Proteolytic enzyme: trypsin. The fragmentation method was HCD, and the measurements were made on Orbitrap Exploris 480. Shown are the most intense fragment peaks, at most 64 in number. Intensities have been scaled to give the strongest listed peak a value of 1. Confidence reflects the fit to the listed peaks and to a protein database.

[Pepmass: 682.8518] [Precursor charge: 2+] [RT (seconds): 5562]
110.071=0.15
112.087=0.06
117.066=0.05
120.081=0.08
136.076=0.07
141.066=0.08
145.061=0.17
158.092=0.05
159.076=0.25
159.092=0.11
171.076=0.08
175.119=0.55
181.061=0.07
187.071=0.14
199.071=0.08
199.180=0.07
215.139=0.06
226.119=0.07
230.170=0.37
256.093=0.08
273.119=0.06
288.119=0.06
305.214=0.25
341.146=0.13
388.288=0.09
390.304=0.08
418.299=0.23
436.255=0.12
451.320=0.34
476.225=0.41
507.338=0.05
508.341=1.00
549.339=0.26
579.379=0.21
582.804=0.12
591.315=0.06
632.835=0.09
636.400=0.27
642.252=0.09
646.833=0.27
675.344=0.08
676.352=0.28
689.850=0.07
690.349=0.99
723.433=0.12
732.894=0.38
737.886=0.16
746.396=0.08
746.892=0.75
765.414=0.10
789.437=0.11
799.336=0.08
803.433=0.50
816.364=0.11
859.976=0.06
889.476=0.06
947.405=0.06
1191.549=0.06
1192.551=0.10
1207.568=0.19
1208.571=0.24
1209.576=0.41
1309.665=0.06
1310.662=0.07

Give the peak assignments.
imm. R-NH3 112.087
y1-NH3 158.092
imm. W 159.092
y1 175.119
y2-NH3 273.119
tag ion 305.214
a1 390.304
b1 418.299
y3 476.225
b2 549.339
y6-NH3 799.336
y6 816.364
b5 889.476
y7 947.405

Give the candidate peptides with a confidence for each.
[+304.2071]-LMPQDWDR (very likely, 95%)

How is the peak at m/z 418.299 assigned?
m/z 418.299, ion b1, the first residue (L), charge 1+.

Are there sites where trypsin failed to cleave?
No missed cleavages.

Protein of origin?
Parafibromin (CDC73, Q6P1J9), residues 434 to 441.